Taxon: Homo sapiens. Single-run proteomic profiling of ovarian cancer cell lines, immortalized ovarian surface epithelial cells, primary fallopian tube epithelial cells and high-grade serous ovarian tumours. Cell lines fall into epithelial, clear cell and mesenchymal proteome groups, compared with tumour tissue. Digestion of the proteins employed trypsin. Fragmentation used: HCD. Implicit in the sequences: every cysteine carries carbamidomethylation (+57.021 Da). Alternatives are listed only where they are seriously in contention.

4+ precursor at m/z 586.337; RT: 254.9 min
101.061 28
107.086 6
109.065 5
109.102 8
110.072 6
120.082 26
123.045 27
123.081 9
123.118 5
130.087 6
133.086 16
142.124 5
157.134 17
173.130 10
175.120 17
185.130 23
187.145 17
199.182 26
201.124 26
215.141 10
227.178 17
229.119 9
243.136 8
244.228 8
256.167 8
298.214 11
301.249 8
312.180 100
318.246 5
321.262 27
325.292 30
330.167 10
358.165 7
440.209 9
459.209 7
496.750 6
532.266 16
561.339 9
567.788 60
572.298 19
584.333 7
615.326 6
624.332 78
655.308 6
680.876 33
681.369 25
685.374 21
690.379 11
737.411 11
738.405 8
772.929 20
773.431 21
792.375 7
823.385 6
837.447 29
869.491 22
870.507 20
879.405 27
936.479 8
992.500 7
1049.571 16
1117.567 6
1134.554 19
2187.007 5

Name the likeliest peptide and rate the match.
{"LTDLEILALLIAALSHDLDHR": 0.99}

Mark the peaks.
- 312.180: y2
- 624.332: y11^2+
- 567.788: y10^2+
- 680.876: y12^2+
- 879.405: y7
- 201.124: int(LS)
- 199.182: int(IL-CO)
- 185.130: int(LA)
- 869.491: b8
- 685.374: b6
- 773.431: y14^2+ iso1
- 772.929: y14^2+
- 572.298: b5
- 1134.554: y10
- 227.178: int(IL)
- 157.134: int(LA-CO)
- 175.120: y1
- 187.145: a2
- 532.266: y9^2+
- 298.214: int(ILA)
- 737.411: y13^2+
- 173.130: int(LS-CO)
- 330.167: b3
- 215.141: b2
- 440.209: y7^2+
- 229.119: int(DL)
- 243.136: int(LE)
- 256.167: int(IAA)
- 459.209: int(TDLE)
- 992.500: y8
- 792.375: y6
- 110.072: immonium H
- 496.750: y8^2+
- 655.308: y5
- 615.326: y11-H2O^2+